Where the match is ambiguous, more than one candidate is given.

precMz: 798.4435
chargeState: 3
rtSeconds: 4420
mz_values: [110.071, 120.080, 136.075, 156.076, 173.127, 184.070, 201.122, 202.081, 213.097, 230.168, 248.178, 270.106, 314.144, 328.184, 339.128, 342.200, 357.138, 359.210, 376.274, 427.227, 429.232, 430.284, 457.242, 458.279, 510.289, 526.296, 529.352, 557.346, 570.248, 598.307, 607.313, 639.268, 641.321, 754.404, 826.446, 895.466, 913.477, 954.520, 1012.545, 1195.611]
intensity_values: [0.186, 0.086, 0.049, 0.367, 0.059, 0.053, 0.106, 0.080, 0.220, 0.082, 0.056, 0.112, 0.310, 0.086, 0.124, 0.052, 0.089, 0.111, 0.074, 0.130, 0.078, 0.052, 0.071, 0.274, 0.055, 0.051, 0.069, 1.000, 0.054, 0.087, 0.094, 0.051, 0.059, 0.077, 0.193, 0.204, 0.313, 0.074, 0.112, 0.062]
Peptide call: [TMT6plex]-EVVPGDSVNSLLSILDVITGH - 99%
Theoretical neutral mass: 2392.3052 Da
Precursor mass error: +1.4 ppm
Explained intensity: 86%
Cleavages seen: 14 of 20
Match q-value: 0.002
Source protein: Patatin-like phospholipase domain-containing protein 6 (PNPLA6, Q8IY17)
Species: Homo sapiens
Measured neutral mass: 2392.309 Da
Peptide ends: one end was not made by the enzyme
Residues the ladder does not order: P4-D6, N9-L12, S13-I14
Fragment ions: y(1) = 156.076 | y(2) = 213.097 | y(3) = 314.144 | y(4) = 427.227 | y(5) = 526.296 | y(6) = 641.321 | y(7) = 754.404 | y(9) = 954.520 | b(1) = 359.210 | b(2) = 458.279 | b(3) = 557.346 | b(6) = 826.446 | b(7) = 913.477 | b(8) = 1012.545 | b(7)-H2O = 895.466 | b(10)-H2O = 1195.611 | a(2) = 430.284 | a(3) = 529.352 | internal SL-CO = 173.127 | internal NS-H2O = 184.070 | internal SL = 201.122 | internal NS = 202.081 | internal PGD = 270.106 | internal LDV = 328.184 | internal ILD = 342.200 | internal PGDS = 357.138 | internal SILD = 429.232 | internal PGDSVN = 570.248 | Imm-H = 110.071 | whole tag = 230.168

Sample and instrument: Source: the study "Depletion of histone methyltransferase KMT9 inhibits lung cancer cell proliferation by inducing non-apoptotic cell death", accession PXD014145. The sample was prepared from Homo sapiens. Recorded for this sample: strain: A549; material: cells; time: 3 days after transfection; medium: DMEM with 10% fetal calf serum; mixed conditions: siControl and siKMT9alpha knock-down, 4 replicates each. Proteins were digested with trypsin. Acquisition details: instrument Q Exactive, fragmentation HCD.